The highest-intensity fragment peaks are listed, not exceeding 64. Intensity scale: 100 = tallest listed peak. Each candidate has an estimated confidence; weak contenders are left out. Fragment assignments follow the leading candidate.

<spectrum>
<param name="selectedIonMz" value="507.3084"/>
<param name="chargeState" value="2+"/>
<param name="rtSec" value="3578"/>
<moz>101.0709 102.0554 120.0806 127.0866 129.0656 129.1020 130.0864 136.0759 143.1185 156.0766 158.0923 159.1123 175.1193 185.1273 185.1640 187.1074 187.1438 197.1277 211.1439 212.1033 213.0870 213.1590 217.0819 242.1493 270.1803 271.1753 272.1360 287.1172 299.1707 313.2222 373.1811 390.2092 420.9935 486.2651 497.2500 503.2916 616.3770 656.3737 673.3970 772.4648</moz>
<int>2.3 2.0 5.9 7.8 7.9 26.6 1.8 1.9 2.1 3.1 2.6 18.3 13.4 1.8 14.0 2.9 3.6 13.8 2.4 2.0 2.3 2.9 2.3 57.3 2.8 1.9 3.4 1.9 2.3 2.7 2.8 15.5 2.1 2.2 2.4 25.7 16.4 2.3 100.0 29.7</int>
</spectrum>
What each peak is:
175.1193 y1
390.2092 y3
503.2916 y4
616.3770 y5
673.3970 y6
772.4648 y7
129.0656 b2
242.1493 b3
158.0923 y1-NH3
272.1360 y2-NH3
373.1811 y3-NH3
486.2651 y4-NH3
656.3737 y6-NH3
101.0709 a2
185.1273 internal AL
185.1640 internal LV-CO
213.1590 internal LV
270.1803 internal LVG
Proposed peptide: GALVGIITNR 99%
Modifications: none | Calculated mass: 1012.6029 Da | Precursor error: -0.7 ppm | Intensity explained: 73% | Observed mass: 1012.602 Da | Specificity: one end was not made by the enzyme

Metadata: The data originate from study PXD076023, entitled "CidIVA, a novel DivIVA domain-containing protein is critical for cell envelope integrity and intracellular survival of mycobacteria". Sample conditions: organism: Mycobacterium smegmatis; material: cell lysate immunoprecipitate; treatment: anti-FLAG pull-down; time: 12 h growth. Digestion protease: trypsin. These are HCD spectra acquired on orbitrap.